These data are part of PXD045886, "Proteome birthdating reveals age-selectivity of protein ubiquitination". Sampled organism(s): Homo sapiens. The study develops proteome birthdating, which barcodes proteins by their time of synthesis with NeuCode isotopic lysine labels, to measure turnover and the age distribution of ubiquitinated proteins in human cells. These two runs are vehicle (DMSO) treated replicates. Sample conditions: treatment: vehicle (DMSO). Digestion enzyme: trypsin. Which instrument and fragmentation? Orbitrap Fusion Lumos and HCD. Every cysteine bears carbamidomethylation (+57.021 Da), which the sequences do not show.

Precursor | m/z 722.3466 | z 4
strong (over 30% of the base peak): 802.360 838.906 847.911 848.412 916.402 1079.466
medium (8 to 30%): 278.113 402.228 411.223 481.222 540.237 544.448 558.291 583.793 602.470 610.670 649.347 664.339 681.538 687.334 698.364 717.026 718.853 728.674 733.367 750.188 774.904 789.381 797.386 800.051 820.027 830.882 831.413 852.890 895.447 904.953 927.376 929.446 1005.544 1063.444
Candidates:
1. IDAHLNK(+114.04)VCPTTETIYNDEFYTK - very likely
Mods: a diglycine remnant of ubiquitin on K7 | Elemental formula: C127H192N32O43S | Calculated monoisotopic mass: 2885.3542 Da | Bonds covered: 10 of 22 | Protein match: Ubiquitin-like modifier-activating enzyme 6 (UBA6, A0AVT1) | Position in protein: 538-560 | Taxon: Homo sapiens | Observed mass: 2885.357 Da | Order not shown by the fragments: I1-N6, K7-V8, C9-E13, Y21-K23
Fragment annotation: y8+ 1079.466, y7+ 916.402, b14-H2O++ 838.906, y6+ 802.360, b14++ isotope 848.412, b14++ 847.911, y8++ 540.237, b15-H2O++ 895.447, y5+ 687.334, b13++ 797.386, y14-NH3++ 852.890, y3+ 411.223, b8+ 1005.544, y4+ 558.291, internal YN 278.113, b6+ 664.339